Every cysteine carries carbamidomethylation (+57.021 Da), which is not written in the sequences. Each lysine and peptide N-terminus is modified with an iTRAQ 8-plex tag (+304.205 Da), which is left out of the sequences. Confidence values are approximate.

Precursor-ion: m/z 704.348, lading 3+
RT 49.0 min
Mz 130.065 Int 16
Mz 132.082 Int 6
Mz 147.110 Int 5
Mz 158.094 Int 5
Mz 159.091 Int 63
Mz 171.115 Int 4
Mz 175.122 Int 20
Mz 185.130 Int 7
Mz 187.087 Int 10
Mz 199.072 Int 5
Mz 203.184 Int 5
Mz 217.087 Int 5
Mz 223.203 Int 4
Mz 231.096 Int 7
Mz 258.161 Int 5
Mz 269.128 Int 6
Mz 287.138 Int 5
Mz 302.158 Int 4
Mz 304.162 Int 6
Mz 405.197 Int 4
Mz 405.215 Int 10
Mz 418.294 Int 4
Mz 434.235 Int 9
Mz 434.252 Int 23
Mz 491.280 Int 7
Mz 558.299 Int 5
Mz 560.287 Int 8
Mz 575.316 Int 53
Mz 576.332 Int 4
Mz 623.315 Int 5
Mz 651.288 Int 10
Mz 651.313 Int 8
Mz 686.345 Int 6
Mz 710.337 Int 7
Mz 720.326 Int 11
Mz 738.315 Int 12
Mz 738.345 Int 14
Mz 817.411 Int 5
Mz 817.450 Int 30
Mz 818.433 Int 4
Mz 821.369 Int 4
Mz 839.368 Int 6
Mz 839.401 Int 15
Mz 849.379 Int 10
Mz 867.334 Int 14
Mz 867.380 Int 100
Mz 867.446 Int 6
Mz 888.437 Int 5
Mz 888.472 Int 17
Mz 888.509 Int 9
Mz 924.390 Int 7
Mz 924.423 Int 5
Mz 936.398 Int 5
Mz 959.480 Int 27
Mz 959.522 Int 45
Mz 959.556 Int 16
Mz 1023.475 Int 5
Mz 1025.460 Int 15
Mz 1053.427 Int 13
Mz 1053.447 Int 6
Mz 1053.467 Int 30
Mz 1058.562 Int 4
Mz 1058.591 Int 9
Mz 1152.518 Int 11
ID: EGCSEWVAALEGLTER (prob. 99%)
Mods: only the fixed ones
Share of listed intensity explained: 64%
Backbone bonds with an ion: 13 of 15
Source protein: Myosin binding protein C3 (MYBPC3, A0ABI7YZK1)
Protein positions: 910-925
Precursor neutral mass: 2110.022 Da
Annotated peaks: y1-NH3 = 158.094; immonium W = 159.091; internal-VA = 171.115; y1 = 175.122; internal-AL = 185.130; y2-NH3 = 287.138; y2 = 304.162; y3 = 405.215; b1 = 434.252; b2 = 491.280; y5-NH3 = 558.299; y5 = 575.316; a3 = 623.315; b3 = 651.313; y6-H2O = 686.345; b4-H2O = 720.326; b4 = 738.345; y7 = 817.450; y15^2 = 839.401; b5-H2O = 849.379; b5 = 867.380; y8 = 888.472; y9 = 959.522; b6 = 1053.467; y10 = 1058.591; b7 = 1152.518

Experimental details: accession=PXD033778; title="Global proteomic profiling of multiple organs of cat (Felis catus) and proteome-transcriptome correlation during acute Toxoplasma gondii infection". The sample is from Felis catus. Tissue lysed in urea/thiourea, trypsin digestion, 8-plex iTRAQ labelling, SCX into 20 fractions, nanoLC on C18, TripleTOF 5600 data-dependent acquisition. Proteins were proteolysed with trypsin. Measured on TripleTOF 5600.